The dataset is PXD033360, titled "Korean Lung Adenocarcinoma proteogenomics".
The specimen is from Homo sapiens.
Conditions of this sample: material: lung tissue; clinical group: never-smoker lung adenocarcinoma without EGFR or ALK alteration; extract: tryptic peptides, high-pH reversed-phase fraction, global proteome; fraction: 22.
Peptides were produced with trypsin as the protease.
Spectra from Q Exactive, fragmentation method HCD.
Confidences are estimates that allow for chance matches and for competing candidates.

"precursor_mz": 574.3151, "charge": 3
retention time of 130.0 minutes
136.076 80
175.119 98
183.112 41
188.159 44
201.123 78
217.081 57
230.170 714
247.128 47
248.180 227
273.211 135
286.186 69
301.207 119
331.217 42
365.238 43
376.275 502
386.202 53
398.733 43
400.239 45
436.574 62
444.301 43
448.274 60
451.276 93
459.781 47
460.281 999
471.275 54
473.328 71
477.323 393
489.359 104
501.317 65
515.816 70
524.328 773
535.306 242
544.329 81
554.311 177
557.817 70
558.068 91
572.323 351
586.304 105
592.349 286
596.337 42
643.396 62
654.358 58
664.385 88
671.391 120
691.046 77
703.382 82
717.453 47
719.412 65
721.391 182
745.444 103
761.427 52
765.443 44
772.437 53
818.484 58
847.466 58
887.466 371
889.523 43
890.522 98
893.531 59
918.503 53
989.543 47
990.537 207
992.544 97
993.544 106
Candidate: [TMT6plex]-GPSTVTDLEDTK[TMT6plex], probability 0.99
Mass error: -3.6 ppm | Intensity explained: 38% | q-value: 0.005 | From protein: AP-2 complex subunit alpha-2 (AP2A2, O94973) | Measured neutral mass: 1719.923 Da | Order not fixed by the main ion series: G1-S3
Explained peaks: 230.170 [cleaved tag]; 376.275 [y1]; 477.323 [y2]; 887.466 [b7]; 572.323 [b4]; 592.349 [y3]; 721.391 [y4]; 554.311 [b4-H2O]; 671.391 [b5]; 703.382 [y4-H2O]; 544.329 [a4]; 643.396 [a5]; 471.275 [b3]; 772.437 [b6]